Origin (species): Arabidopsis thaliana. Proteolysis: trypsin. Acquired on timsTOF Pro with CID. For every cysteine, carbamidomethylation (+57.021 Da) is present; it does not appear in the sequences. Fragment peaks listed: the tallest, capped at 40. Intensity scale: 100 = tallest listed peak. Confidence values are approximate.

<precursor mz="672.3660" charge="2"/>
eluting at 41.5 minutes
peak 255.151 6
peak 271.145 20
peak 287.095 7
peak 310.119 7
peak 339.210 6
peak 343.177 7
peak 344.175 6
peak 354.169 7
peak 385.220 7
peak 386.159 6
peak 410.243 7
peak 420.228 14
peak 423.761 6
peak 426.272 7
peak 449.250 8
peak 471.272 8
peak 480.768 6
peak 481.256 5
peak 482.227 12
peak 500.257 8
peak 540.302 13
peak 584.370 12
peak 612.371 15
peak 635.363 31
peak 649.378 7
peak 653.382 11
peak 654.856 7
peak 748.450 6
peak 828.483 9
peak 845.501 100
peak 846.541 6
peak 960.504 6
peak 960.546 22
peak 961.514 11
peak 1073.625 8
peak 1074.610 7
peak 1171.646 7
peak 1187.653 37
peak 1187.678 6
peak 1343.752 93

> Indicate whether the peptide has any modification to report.
Negative.

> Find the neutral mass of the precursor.
1342.717 Da = 2 × (m/z − 1.00728).

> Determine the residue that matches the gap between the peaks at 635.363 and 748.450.
The gap comes to 113.087. The residue that fits is leucine or isoleucine (L/I), residue mass 113.084.

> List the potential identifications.
GVNLDPLSKWSK
P(correct): 0.99

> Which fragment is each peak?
[(420.228, "y3"), (635.363, "y5"), (748.450, "y6"), (845.501, "y7"), (960.504, "y8"), (480.768, "y8++"), (1073.625, "y9"), (1187.653, "y10"), (271.145, "b3"), (828.483, "y7-NH3"), (481.256, "b5-H2O"), (482.227, "b5-NH3"), (1343.752, "precursor")]

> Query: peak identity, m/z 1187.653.
m/z 1187.653 represents y10, namely the last 10 residues (NLDPLSKWSK), charge 1+.

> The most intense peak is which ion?
That peak, m/z 845.501, is y7: the last 7 residues (PLSKWSK), charge 1+.

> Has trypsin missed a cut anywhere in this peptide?
Uncut after K9; total 1.

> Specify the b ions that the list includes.
b3.